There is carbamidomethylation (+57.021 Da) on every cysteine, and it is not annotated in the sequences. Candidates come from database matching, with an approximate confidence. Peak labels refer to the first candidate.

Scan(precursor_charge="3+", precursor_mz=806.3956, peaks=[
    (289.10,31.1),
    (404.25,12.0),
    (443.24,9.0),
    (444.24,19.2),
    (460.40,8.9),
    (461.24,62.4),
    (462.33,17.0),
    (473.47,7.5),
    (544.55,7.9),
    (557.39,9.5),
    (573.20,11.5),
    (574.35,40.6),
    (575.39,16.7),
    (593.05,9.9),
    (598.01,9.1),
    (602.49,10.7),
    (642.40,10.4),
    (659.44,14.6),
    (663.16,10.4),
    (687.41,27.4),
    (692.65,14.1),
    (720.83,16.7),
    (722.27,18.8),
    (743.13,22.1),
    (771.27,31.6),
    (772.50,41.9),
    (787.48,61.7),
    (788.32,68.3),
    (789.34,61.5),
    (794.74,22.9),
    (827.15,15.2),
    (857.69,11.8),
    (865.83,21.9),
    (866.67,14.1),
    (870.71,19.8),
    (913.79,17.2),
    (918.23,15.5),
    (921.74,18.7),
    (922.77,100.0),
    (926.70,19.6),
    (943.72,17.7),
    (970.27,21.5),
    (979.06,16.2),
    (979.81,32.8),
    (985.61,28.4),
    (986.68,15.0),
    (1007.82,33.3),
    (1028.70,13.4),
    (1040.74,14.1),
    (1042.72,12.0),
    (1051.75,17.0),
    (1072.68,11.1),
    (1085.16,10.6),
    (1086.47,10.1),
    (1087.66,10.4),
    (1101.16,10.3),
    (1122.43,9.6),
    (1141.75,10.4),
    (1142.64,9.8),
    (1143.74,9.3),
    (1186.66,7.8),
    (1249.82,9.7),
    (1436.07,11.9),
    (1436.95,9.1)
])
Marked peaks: 289.10 y2 +NR, 404.25 y3 +N(+0.98), 461.24 y4 +G, 574.35 y5 +L, 687.41 y6 +L, 943.72 y8 +QQ, 1051.75 y18²⁺, 1101.16 y19²⁺ +V, 659.44 b6, 772.50 b7 +I, 985.61 b9 +NV, 1086.47 b10 +T, 865.83 b15²⁺, 922.77 b16²⁺ +L, 979.06 b17²⁺ +L, 1007.82 b18²⁺ +G, 1122.43 b20²⁺ +N(+0.98)N, 443.24 y4-H2O, 557.39 y5-NH3, 642.40 b6-NH3, 970.27 b17-H2O²⁺, 1042.72 y9 or y18-H2O²⁺, 462.33 y4 M+1, 575.39 y5 M+1, 986.68 b9 M+1
Shortlist:
#1 DTVSQQINVTCEVQQLLGN(+0.98)NR	0.75
#2 DTVSQQINVTCEVQQLLGNN(+0.98)R	0.25
Neutral mass: 2416.165 Da

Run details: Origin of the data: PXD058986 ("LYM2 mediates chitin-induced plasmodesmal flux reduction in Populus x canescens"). The specimen is from Populus tremula x Populus alba. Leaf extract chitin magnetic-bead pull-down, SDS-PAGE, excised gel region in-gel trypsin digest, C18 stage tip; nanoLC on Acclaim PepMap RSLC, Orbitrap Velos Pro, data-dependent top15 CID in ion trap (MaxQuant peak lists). Conditions of this sample: strain: INRA 717-1B4; material: leaf; extract: chitin bead affinity pull-down, SDS-PAGE gel slice in-gel tryptic digest. Proteolytic enzyme: trypsin. Mass spectrometer: LTQ Orbitrap Velos. Expect fragment mass errors of up to 0.5 m/z.